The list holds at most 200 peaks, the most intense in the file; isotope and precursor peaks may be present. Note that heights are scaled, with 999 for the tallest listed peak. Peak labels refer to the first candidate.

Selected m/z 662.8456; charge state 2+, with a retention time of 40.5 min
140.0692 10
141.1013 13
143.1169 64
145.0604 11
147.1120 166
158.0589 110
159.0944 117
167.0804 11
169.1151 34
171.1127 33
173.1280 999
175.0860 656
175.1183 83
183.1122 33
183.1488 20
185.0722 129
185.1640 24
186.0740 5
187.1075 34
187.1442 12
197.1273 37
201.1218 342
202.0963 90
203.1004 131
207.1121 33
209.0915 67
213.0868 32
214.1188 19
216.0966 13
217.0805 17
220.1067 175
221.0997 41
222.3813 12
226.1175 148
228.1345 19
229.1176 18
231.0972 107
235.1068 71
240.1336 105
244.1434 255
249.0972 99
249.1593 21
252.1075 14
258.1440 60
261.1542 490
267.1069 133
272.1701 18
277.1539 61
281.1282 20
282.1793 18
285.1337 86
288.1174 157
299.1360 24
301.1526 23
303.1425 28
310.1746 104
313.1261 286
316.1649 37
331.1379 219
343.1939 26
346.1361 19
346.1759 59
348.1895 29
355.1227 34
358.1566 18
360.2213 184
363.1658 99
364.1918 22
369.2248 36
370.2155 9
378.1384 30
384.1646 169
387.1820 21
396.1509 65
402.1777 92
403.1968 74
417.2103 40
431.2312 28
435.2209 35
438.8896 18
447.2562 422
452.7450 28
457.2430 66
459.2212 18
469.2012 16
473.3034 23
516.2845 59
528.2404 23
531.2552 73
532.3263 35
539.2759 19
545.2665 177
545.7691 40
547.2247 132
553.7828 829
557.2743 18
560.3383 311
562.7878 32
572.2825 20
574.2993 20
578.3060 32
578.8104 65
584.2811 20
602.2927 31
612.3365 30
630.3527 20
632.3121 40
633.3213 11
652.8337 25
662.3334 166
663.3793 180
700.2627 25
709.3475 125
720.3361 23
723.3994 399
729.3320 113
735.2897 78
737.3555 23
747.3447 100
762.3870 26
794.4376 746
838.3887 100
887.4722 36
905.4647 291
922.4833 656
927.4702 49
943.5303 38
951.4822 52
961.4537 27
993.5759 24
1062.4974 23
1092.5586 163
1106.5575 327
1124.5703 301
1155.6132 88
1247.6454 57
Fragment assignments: 147.1120 (y1) | 261.1542 (y2) | 360.2213 (y3) | 447.2562 (y4) | 560.3383 (y5) | 723.3994 (y6) | 794.4376 (y7) | 1124.5703 (y9) | 562.7878 (y9++) | 201.1218 (b2) | 403.1968 (b3) | 531.2552 (b4) | 602.2927 (b5) | 343.1939 (y3-NH3) | 905.4647 (y8-NH3) | 452.7450 (y8-H2O++) | 1106.5575 (y9-H2O) | 553.7828 (y9-H2O++) | 183.1122 (b2-H2O) | 584.2811 (b5-H2O) | 747.3447 (b6-H2O) | 173.1280 (a2) | 574.2993 (a5) | 187.1075 (int(SV)) | 207.1121 (int(AY-CO)) | 214.1188 (int(VN)) | 235.1068 (int(AY)) | 249.1593 (int(YL-CO)) | 277.1539 (int(YL)) | 303.1425 (int(W[Oxidation]Q-CO)) | 316.1649 (int(LW[Oxidation])) | 331.1379 (int(W[Oxidation]Q)) | 348.1895 (int(AYL)) | 363.1658 (int(QAY)) | 402.1777 (int(W[Oxidation]QA)) | 435.2209 (int(AYLS))
Peptide: SLW[Oxidation]QAYLSVNK
How sure: 0.90
PTMs: oxidation on W3 | Molecular formula: C61H93N15O18 | Calculated monoisotopic mass: 1323.6823 Da | Explained intensity: 50% | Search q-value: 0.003 | Protein match: Alpha,alpha-trehalose-phosphate synthase [UDP-forming] 5 (TPS5, O23617) | Position in protein: 175-185 | Organism: Arabidopsis thaliana | Neutral mass: 1323.677 Da | Stretches of unproven order: S1-L2

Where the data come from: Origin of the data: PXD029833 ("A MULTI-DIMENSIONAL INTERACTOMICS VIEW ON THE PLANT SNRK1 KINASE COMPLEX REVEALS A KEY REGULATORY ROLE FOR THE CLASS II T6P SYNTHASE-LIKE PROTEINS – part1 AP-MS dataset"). The material is from Arabidopsis thaliana. Cleaved with trypsin.